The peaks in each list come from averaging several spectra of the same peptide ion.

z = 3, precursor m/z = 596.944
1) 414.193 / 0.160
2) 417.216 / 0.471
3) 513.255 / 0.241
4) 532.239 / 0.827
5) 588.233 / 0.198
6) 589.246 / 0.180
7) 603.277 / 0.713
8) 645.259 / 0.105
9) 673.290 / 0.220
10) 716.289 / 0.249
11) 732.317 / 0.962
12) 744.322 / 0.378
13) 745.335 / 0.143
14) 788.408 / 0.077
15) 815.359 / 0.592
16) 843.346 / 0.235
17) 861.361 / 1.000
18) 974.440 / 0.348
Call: VQGEVC[+57.0215]AALEEADGGGAR - very strong, 99%
Order taken from the database: V1-E4, G14-R18
Fragment ions:
- 414.193: b4
- 417.216: y5
- 513.255: b5
- 532.239: y6
- 603.277: y7
- 673.290: b6
- 732.317: y8
- 744.322: b7
- 745.335: b7 isotope
- 815.359: b8
- 843.346: y9-H2O
- 861.361: y9
- 974.440: y10

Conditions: The sample derives from Zea mays. The fragments were produced by CID.